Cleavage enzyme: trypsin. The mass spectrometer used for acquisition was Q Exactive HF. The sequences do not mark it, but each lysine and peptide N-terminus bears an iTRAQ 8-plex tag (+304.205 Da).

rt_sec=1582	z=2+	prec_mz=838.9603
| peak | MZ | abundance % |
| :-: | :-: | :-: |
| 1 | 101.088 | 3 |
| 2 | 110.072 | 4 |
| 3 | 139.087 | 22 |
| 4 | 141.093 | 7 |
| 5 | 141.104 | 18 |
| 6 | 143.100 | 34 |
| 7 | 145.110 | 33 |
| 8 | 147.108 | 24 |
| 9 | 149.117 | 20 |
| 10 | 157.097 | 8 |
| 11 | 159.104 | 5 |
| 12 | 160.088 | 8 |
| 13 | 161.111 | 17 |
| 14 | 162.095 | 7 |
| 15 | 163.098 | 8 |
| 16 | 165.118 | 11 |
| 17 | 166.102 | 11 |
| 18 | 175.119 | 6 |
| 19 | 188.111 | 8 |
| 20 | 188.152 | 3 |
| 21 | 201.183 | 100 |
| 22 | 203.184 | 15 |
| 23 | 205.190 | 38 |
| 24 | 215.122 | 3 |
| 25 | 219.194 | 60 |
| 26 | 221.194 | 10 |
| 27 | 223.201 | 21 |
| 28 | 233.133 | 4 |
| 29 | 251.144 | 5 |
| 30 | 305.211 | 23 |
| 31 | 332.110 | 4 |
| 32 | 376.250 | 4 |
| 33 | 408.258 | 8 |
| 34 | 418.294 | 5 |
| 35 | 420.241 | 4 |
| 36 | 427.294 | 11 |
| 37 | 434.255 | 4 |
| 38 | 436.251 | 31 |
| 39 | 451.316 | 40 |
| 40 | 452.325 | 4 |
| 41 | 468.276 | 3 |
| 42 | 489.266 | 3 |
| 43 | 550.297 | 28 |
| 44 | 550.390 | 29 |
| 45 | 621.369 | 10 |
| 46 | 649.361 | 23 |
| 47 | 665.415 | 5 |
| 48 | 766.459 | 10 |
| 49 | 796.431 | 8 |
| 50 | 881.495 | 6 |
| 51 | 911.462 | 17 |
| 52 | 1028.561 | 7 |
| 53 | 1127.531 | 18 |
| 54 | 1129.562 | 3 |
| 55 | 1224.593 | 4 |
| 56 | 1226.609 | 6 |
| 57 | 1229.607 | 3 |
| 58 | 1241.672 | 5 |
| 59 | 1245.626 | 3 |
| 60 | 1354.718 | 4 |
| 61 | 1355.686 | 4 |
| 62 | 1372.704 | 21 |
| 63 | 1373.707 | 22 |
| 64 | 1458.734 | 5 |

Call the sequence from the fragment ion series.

The neutral mass is 1675.906 Da for the 2+ precursor at m/z 838.9603.

y ions, from the C-terminus, starting at water plus a proton (19.018):
y1 451.316: +432.298 = K(+304.21)
y2 550.390: +99.074 = V
y3 665.415: +115.025 = D
y4 766.459: +101.044 = T
y5 881.495: +115.036 = D
y6 1028.561: +147.066 = F
y8 1241.672: +213.111 = maybe G + R, or N + V; order not shown
Step from the last y ion to MH+: 435.24 = M with the terminal +304.21

b fragments, read from the N-terminus, starting with one proton (1.007):
b1 436.251: +435.244 = M with the terminal +304.21
b2 550.297: +114.046 = N
b3 649.361: +99.064 = V
b4 796.431: +147.070 = F
b5 911.462: +115.031 = D
b7 1127.531: +216.069 = maybe D + T, or E + S; order not shown
b8 1226.609: +99.078 = V
Subtract the last b ion from the whole peptide (MH+, less water): 432.29 = K(+304.21)

The peptide assignment is MNVFDTDVK, for which the calculated mass is 1675.906 Da.

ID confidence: 0.99
Matched peaks:
* 451.316 = y1
* 436.251 = b1
* 550.390 = y2
* 550.297 = b2
* 649.361 = b3
* 305.211 = intact tag
* 1127.531 = b7
* 911.462 = b5
* 766.459 = y4
* 621.369 = a3
* 408.258 = a1
* 796.431 = b4
* 1028.561 = y6
* 881.495 = y5
* 1226.609 = b8
* 665.415 = y3
* 1241.672 = y8
* 332.110 = int. DTD